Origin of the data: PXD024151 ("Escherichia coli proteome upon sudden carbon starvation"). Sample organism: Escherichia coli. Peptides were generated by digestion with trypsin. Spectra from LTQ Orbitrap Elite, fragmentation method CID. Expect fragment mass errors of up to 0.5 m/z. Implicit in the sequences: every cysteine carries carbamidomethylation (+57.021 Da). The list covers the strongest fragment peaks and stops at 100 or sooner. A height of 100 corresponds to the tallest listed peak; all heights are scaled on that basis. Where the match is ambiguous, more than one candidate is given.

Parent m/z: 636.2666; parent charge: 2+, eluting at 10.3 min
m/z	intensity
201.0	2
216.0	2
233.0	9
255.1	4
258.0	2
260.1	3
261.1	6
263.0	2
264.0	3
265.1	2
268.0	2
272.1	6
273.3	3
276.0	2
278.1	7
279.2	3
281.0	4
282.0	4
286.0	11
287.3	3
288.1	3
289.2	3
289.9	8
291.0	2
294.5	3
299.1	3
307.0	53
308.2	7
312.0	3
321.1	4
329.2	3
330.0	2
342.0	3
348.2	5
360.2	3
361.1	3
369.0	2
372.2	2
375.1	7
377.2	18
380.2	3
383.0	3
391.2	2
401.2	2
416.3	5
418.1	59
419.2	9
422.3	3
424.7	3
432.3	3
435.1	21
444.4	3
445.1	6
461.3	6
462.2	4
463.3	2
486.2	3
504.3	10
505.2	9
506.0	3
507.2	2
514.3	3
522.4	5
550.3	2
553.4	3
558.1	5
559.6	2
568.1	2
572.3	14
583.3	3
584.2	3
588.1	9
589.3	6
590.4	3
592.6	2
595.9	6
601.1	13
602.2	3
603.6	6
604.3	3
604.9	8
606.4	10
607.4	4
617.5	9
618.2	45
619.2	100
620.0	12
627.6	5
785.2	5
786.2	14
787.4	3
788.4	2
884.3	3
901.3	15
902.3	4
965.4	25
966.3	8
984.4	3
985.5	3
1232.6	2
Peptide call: ERTGAGM(ox)MDCK - 0.95
Modifications: oxidation on M7
Elemental formula: C47H82N16O19S3
Calculated monoisotopic mass: 1270.5104 Da
Precursor error: +6.5 ppm
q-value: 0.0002
Species: Escherichia coli
Fragment ions: 307.0 (y2), 286.0 (b2), 572.3 (b6), 965.4 (b9), 966.3 (b9 13C)